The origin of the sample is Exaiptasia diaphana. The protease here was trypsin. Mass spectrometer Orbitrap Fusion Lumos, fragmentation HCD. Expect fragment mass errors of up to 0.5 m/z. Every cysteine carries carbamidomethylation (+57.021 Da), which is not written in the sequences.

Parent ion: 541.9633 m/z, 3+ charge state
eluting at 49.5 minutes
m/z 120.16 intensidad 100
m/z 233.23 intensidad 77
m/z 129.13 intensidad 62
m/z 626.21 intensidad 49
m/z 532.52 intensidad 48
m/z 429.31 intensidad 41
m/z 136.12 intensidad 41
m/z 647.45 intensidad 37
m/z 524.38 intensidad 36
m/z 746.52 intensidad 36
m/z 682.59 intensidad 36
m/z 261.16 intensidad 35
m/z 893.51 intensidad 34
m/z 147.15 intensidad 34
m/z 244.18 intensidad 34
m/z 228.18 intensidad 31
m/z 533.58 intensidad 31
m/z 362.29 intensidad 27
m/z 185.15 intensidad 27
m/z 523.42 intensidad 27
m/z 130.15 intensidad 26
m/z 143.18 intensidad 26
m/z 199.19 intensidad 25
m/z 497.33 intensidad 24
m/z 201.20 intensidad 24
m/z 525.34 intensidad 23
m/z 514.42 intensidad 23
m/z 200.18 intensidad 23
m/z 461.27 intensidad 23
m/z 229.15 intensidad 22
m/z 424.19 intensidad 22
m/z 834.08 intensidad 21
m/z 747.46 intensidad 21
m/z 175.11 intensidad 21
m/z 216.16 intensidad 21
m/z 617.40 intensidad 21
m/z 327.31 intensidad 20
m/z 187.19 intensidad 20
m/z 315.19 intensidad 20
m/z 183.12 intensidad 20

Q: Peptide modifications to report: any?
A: No reportable modification.

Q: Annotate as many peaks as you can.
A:
imm(F): 120.16
y1-H2O+: 129.13
y1+: 147.15
a2+: 233.23
b2+: 261.16
y3+: 362.29
y4+: 461.27
y5-H2O+: 514.42
y5+: 532.52
y11++: 626.21
y6+: 647.45
y12++: 682.59
y7+: 746.52
y7+ M+1: 747.46
y8+: 893.51

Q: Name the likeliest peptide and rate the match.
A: IFINNEFVDAVSKK
How sure: 0.99
Lower-ranked matches: -

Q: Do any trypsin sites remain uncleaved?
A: 1 in total, after K13.

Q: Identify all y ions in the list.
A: y1, y3, y4, y5, y6, y7, y8, y11 and y12.